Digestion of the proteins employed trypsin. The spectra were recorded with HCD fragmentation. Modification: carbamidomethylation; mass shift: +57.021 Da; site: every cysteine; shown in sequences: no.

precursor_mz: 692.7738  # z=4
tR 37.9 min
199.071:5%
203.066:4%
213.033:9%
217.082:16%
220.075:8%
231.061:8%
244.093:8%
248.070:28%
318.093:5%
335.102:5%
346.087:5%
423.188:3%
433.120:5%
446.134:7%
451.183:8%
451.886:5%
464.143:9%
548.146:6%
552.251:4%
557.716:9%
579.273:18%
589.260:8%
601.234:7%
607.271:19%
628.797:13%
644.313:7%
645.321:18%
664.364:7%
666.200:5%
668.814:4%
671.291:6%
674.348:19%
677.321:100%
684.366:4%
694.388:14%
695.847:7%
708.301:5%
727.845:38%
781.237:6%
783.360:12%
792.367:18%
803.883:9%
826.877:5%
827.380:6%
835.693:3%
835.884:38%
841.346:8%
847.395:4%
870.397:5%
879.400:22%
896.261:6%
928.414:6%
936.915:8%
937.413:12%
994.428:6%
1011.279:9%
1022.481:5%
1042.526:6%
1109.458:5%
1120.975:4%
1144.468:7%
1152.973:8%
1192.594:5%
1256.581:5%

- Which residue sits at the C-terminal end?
  Arginine (R)

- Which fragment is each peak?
  internal SE-H2O (199.07) | internal SD (203.07) | internal SE (217.08) | a2+ (220.08) | internal DD (231.06) | b2+ (248.07) | internal SDD (318.09) | b3+ (335.10) | internal DDD (346.09) | internal SDDD (433.12) | b4-H2O+ (446.13) | y10+++ (451.89) | b4+ (464.14) | y9++ (628.80) | y10-CH4SO++ (645.32) | b6+ (666.20) | y10-NH3++ (668.81) | y10++ (677.32) | y11-CH4SO++ (695.85) | y5+ (708.30) | y11++ (727.85) | b7+ (781.24) | y12-H2O++ (783.36) | y12++ (792.37) | y13-CH4SO++ (803.88) | y13-H2O++ (826.88) | y13-NH3++ (827.38) | y13++ (835.88) | y14-CH4SO++ (847.40) | y14-H2O++ (870.40) | y14++ (879.40) | b8+ (896.26) | y15-NH3++ (928.41) | y15++ (936.92) | y15++ M+1 (937.41) | y16++ (994.43) | b9+ (1011.28) | y7+ (1022.48) | y18++ (1109.46) | y19-CH4SO++ (1120.98) | y19-NH3++ (1144.47) | y19++ (1152.97) | y9-CH4SO+ (1192.59) | y9+ (1256.58)

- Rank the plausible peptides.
  - SCSESDDDDSSETPPHWKEEM(+15.99)QR - 99%